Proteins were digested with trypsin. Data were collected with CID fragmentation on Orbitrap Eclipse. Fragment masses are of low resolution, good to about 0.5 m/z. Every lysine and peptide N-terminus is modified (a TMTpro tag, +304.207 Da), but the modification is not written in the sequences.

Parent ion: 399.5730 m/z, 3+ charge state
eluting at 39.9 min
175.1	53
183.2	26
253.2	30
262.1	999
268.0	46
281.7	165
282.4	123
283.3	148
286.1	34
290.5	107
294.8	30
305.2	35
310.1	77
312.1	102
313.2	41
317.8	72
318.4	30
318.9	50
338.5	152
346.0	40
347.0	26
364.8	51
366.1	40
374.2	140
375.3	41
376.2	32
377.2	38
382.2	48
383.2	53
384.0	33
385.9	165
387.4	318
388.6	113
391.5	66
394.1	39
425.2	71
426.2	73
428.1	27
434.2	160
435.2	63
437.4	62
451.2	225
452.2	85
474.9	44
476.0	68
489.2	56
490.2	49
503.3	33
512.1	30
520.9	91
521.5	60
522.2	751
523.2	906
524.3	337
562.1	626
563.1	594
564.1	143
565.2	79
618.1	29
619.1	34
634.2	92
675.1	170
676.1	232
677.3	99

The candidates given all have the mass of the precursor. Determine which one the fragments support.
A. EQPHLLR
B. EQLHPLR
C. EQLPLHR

C fits best. How many b and y ions match? 6 for A, 9 for B and 11 for C.

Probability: 0.99
Matched peaks:
| m/z | ion |
|---|---|
| 262.1 | y4^2 |
| 281.7 | b2^2 |
| 312.1 | y2 |
| 425.2 | y3 |
| 434.2 | b1 |
| 435.2 | b1 iso1 |
| 522.2 | y4 |
| 562.1 | b2 |